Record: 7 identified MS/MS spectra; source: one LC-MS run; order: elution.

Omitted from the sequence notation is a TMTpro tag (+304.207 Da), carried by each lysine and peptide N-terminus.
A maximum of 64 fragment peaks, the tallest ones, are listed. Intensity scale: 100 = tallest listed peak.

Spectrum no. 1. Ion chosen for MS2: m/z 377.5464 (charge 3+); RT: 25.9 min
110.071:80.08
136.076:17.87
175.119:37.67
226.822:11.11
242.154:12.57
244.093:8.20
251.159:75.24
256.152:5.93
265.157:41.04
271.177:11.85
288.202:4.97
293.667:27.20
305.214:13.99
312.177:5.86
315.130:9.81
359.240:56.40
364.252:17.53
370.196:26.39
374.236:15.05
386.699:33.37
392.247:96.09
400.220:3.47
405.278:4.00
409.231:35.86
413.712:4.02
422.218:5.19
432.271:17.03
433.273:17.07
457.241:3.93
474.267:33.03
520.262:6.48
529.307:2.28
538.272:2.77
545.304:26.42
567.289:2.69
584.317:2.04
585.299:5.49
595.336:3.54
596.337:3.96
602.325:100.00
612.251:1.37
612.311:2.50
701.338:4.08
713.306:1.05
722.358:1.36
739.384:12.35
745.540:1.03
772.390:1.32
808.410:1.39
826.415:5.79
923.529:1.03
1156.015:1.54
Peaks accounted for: 175.119 y1+ +R; 288.202 y2+ +L; 359.240 y3+ +A; 474.267 y4+ +D; 545.304 y5+ +A; 602.325 y6+ +G; 739.384 y7+ +H; 370.196 y7++; 392.247 b1+ +S; 529.307 b2+ +H; 265.157 b2++; 293.667 b3++ +G; 772.390 b5+ +AD; 386.699 b5++; 422.218 b6++ +A; 271.177 y2-NH3+; 457.241 y4-NH3+; 584.317 y6-H2O+; 585.299 y6-NH3+; 722.358 y7-NH3+; 256.152 b2-H2O++; 364.252 a1+; 244.093 int. GAD; 315.130 int. GADA; 110.071 H immonium; 305.214 intact tag
Plausible peptides:
1) SHGADALR [99%]
Bonds covered: 7 of 7; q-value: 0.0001; Taxon: Bdellovibrio bacteriovorus

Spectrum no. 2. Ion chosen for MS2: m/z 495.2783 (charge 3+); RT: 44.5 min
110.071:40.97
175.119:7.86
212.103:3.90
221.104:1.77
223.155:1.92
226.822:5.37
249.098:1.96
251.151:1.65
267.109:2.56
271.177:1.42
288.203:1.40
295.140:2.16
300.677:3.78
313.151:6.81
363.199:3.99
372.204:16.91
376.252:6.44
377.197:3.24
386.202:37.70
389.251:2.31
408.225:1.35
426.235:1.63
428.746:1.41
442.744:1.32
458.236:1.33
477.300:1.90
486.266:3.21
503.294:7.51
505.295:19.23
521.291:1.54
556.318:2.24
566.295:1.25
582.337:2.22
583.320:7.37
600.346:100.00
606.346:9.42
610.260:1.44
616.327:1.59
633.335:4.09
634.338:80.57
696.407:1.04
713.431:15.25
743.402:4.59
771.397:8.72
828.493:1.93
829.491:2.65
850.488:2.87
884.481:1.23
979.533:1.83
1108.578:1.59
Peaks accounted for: 175.119 y1+ +R; 288.203 y2+ +L; 389.251 y3+ +T; 503.294 y4+ +N; 600.346 y5+ +P; 300.677 y5++; 713.431 y6+ +L; 850.488 y7+ +H; 979.533 y8+ +E; 1108.578 y9+ +E; 376.252 b1+ +A; 505.295 b2+ +E; 634.338 b3+ +E; 771.397 b4+ +H; 386.202 b4++; 884.481 b5+ +L; 442.744 b5++; 271.177 y2-NH3+; 486.266 y4-NH3+; 582.337 y5-H2O+; 583.320 y5-NH3+; 696.407 y6-NH3+; 616.327 b3-H2O+; 377.197 b4-H2O++; 477.300 a2+; 606.346 a3+; 743.402 a4+; 212.103 int. PN; 223.155 int. HL-CO; 249.098 int. EH-H2O; 251.151 int. HL; 267.109 int. EH; 295.140 int. PNT-H2O; 313.151 int. PNT; 426.235 int. LPNT; 110.071 H immonium
Plausible peptides:
1) AEEHLPNTLR [99%]
Bonds covered: 9 of 9; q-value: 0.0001; Taxon: Bdellovibrio bacteriovorus

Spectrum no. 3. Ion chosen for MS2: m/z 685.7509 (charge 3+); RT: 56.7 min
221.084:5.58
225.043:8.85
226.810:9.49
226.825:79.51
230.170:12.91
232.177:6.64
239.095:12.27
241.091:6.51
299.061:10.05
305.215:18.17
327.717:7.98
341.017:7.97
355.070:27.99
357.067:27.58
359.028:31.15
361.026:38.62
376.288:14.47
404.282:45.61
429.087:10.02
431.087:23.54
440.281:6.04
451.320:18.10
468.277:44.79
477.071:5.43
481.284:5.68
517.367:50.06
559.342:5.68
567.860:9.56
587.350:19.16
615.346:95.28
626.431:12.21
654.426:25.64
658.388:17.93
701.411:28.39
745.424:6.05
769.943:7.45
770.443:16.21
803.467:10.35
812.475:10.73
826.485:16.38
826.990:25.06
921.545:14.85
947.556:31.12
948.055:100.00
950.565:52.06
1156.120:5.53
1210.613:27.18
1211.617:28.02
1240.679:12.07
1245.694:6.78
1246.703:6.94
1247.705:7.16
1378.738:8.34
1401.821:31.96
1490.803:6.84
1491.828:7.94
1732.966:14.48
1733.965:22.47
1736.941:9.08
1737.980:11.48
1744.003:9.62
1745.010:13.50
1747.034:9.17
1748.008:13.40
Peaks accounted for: 451.320 y1+ +K; 921.545 y5+; 1401.821 y10+; 701.411 y10++; 769.943 y11++ +H; 826.485 y12++ +L; 404.282 b1+ +V; 517.367 b2+ +L; 654.426 b3+ +H; 327.717 b3++; 567.860 b8++; 559.342 b8-NH3++; 376.288 a1+; 626.431 a3+; 481.284 int. PVAGR; 305.215 intact tag; 826.990 y12++ 13C
Plausible peptides:
1) VLHPVAGRPMIEK [90%]
Bonds covered: 5 of 12; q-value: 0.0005; Taxon: Bdellovibrio bacteriovorus

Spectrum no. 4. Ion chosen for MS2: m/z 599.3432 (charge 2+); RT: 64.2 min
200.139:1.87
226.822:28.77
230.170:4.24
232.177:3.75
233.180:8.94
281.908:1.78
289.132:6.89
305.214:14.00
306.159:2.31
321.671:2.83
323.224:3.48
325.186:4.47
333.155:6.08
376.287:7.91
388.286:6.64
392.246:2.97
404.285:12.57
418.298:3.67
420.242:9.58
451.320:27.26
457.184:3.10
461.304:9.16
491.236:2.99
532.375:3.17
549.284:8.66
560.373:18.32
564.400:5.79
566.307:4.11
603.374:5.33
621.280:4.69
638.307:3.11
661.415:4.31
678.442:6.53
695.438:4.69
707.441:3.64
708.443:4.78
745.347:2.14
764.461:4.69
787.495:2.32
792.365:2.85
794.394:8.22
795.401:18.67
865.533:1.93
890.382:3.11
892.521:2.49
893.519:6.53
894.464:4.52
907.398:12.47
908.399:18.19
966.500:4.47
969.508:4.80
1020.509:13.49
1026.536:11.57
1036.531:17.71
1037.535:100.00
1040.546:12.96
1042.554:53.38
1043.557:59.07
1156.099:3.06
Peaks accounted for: 306.159 y2+ +MR; 491.236 y4+ +GQ; 638.307 y5+ +F; 794.394 y7+ +GV; 404.285 b1+ +V; 461.304 b2+ +G; 560.373 b3+ +V; 707.441 b4+ +F; 764.461 b5+ +G; 892.521 b6+ +Q; 289.132 y2-NH3+; 621.280 y5-NH3+; 376.287 a1+; 532.375 a3+; 305.214 intact tag
Plausible peptides:
1) VGVFGQMR [90%]
Bonds covered: 6 of 7; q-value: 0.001; Taxon: Bdellovibrio bacteriovorus

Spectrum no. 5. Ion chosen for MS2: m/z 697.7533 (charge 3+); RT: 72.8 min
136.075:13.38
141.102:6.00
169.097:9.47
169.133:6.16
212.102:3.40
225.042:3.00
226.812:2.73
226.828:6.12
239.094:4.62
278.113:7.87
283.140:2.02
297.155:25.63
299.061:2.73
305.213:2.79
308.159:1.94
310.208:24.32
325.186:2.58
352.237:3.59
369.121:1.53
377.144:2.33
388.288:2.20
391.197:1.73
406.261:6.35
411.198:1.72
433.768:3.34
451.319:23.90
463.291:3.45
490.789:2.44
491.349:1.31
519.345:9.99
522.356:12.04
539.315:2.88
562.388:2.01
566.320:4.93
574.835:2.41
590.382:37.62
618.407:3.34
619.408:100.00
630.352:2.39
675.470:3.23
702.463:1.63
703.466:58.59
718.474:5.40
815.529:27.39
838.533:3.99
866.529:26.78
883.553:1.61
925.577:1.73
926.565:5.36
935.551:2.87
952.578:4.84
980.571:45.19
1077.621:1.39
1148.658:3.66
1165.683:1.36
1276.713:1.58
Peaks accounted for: 451.319 y1+ +K; 522.356 y2+ +A; 619.408 y3+ +P; 310.208 y3++; 718.474 y4+ +V; 815.529 y5+ +P; 406.261 b1+ +T; 519.345 b2+ +L; 590.382 b3+ +A; 703.466 b4+ +L; 866.529 b5+ +Y; 980.571 b6+ +N; 1077.621 b7+ +P; 1148.658 b8+ +A; 1276.713 b9+ +Q; 926.565 y6-NH3+; 491.349 a2+; 562.388 a3+; 675.470 a4+; 838.533 a5+; 952.578 a6+; 141.102 int. PA-CO; 169.097 int. PA; 212.102 int. NP; 278.113 int. YN; 283.140 int. NPA; 297.155 int. PAQ; 325.186 int. QPV; 391.197 int. LYN; 411.198 int. NPAQ; 136.075 Y immonium; 305.213 intact tag
Plausible peptides:
1) TLALYNPAQPVPAK [99%]
Bonds covered: 13 of 13; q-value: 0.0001; Taxon: Bdellovibrio bacteriovorus

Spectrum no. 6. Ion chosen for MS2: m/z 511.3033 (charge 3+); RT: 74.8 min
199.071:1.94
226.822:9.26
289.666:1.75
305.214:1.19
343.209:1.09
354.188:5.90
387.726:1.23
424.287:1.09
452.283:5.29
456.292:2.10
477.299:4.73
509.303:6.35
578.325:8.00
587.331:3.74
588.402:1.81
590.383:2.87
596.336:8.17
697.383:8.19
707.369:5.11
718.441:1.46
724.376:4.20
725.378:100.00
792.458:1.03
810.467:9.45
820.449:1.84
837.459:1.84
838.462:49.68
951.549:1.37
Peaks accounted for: 343.209 y3+ +APR; 456.292 y4+ +L; 587.331 y5+ +M; 477.299 b2+ +TA; 590.383 b3+ +L; 718.441 b4+ +Q; 305.214 intact tag
Plausible peptides:
1) TALQNIMLAPR [90%]
Bonds covered: 6 of 10; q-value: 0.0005; Taxon: Bdellovibrio bacteriovorus

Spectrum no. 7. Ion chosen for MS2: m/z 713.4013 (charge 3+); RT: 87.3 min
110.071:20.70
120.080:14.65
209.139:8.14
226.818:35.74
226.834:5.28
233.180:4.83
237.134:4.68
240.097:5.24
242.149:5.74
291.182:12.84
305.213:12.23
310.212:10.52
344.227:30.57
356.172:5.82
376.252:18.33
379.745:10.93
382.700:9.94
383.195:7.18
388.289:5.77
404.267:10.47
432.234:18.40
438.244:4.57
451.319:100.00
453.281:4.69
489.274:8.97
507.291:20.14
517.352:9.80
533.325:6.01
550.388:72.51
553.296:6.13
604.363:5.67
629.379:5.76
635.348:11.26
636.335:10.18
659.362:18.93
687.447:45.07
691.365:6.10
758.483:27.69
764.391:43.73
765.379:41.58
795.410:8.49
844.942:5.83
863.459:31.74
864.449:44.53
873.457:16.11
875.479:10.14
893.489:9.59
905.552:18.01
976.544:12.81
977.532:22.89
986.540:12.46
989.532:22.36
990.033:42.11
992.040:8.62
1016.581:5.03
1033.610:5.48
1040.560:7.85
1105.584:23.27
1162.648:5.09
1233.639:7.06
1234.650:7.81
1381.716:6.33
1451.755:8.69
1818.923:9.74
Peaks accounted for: 451.319 y1+ +K; 550.388 y2+ +V; 687.447 y3+ +H; 344.227 y3++; 758.483 y4+ +A; 379.745 y4++; 905.552 y5+ +F; 453.281 y5++; 1033.610 y6+ +Q; 376.252 b1+ +A; 507.291 b2+ +M; 635.348 b3+ +Q; 764.391 b4+ +E; 863.459 b5+ +V; 976.544 b6+ +L; 1016.581 y6-NH3+; 209.139 int. HV-CO; 237.134 int. HV; 242.149 int. LQ; 356.172 int. FAH; 110.071 H immonium; 120.080 F immonium; 305.213 intact tag
Plausible peptides:
1) AMQEVLQQFAHVK isolated at M+1 [90%]
Bonds covered: 12 of 12
Probably co-isolated: LDTTGTFILVDHSIFR (3+, m/z 713.73): 533.325 b2+; 659.362 y5+; 873.457 y7+; 893.489 b6+; 986.540 y8+; 1040.560 b7+

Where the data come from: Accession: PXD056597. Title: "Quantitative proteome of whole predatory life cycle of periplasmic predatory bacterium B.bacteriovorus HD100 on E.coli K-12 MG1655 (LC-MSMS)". Species of origin: Bdellovibrio bacteriovorus HD100. Peptides were generated by digestion with trypsin. The instrument used was Orbitrap Fusion Lumos.